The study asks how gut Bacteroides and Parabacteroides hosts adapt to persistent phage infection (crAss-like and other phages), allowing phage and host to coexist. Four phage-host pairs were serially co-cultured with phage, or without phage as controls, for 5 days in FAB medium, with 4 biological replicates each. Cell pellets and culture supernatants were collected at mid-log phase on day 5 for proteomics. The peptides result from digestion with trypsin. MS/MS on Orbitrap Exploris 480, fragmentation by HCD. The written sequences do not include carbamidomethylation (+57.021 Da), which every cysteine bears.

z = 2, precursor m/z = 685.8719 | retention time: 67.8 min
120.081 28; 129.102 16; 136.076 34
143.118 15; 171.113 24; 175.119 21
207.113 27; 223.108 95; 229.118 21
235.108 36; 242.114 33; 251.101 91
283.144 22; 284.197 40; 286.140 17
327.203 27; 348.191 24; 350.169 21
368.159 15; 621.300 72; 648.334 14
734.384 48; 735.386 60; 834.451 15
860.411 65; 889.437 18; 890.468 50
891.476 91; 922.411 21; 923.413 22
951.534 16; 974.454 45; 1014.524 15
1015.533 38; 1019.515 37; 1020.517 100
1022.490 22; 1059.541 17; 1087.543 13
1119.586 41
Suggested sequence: AVLINPDGSLTDR (probable, 90%)
Monoisotopic mass: 1369.7201 Da
Error: +6.6 ppm
Order not shown by the fragments: A1-V2, P6-D7, G8-D12
Peak assignments: 175.119 y1, 648.334 y6, 860.411 y8, 974.454 y9, 1087.543 y10, 171.113 b2, 284.197 b3, 143.118 a2
Probably mixed in: SYVEGVLPYGER [z=2] - 251.101 b2, 350.169 b3, 621.300 y5, 734.384 y6, 890.468 y8, 1019.515 y9